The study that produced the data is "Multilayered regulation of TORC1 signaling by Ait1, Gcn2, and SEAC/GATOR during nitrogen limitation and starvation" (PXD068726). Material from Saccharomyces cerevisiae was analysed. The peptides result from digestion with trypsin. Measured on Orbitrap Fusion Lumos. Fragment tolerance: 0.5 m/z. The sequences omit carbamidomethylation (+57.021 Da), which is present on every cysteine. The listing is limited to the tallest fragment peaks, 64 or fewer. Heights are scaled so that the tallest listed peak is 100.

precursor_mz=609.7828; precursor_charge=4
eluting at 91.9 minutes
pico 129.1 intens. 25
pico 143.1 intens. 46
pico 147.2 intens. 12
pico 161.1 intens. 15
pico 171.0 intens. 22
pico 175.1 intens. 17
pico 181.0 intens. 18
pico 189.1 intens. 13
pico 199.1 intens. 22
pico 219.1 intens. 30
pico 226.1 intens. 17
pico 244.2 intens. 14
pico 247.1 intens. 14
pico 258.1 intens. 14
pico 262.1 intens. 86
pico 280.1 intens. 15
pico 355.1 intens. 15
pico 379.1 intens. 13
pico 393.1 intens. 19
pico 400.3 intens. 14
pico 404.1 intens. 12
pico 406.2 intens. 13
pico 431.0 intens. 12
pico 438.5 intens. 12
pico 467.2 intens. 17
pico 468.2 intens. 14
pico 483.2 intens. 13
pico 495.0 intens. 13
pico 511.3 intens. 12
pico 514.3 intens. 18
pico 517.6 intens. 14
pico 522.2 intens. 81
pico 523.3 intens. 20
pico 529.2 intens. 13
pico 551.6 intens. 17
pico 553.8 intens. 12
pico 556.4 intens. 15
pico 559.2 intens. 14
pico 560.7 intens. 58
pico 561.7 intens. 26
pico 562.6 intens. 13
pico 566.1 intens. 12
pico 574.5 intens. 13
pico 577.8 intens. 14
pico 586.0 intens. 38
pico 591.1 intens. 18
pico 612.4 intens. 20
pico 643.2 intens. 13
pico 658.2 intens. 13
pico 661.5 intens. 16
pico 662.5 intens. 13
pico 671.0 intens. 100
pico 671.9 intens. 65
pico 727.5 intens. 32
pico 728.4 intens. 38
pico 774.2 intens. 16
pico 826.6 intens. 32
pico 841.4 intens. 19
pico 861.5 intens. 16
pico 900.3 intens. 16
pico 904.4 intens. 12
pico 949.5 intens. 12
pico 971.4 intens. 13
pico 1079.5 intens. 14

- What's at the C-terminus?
  Arginine, R.

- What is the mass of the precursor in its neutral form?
  First m/z − 1.00728, then × 4: 2435.102 Da.

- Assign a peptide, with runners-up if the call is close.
  #1 STM(+15.99)GPQS(+79.97)PTLGILEEERHDSR (confidence 95%)

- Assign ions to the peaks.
  175.1 y1; 262.1 y2; 514.3 y4; 400.3 y6 2+; 529.2 y8 2+; 671.0 y11 2+; 727.5 y12 2+; 826.6 y14 2+; 189.1 b2; 393.1 b4; 244.2 y2-H2O; 171.0 b2-H2O; 161.1 a2